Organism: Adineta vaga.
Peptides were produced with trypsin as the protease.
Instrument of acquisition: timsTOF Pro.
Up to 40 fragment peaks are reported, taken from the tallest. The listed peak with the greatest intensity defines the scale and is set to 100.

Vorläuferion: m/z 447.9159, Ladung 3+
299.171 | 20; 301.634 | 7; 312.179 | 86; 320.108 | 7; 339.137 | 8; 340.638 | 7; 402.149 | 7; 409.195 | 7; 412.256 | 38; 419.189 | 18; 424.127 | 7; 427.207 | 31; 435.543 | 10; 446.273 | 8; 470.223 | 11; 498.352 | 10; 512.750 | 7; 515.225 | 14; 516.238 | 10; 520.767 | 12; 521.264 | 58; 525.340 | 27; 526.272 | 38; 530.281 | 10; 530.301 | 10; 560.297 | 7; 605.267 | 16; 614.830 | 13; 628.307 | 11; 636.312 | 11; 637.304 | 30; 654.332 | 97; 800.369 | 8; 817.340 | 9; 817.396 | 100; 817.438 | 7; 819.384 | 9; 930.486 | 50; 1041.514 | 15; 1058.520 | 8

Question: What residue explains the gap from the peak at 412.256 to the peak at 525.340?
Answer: Gap: 113.084 | Match: leucine or isoleucine (L/I) | Residue mass: 113.084

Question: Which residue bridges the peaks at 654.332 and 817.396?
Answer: Difference 163.064, in line with tyrosine (Y) (residue mass 163.063).

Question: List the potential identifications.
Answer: LGLQLYQVDHR - 0.99

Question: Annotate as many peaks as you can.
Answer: {"y2": 312.179, "y3": 427.207, "y4": 526.272, "y5": 654.332, "y6": 817.396, "y6(2+)": 409.195, "y7": 930.486, "y8": 1058.520, "y10(2+)": 614.830, "b4": 412.256, "b5": 525.340, "y5-H2O": 636.312, "y5-NH3": 637.304, "y6-NH3": 800.369, "y8-NH3": 1041.514, "y8-H2O(2+)": 520.767, "y8-NH3(2+)": 521.264, "GLQ internal": 299.171}

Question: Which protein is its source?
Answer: non-specific serine/threonine protein kinase (EDS130_LOCUS27222, A0A814YY82, Adineta ricciae), residues 523 to 533; it is shared, with other genes numbering 13.

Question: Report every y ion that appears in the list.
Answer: y2, y3, y4, y5, y6, y7, y8 and y10.

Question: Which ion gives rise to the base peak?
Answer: The annotation at m/z 817.396 is y6, which stands for the last 6 residues (YQVDHR), charge 1+.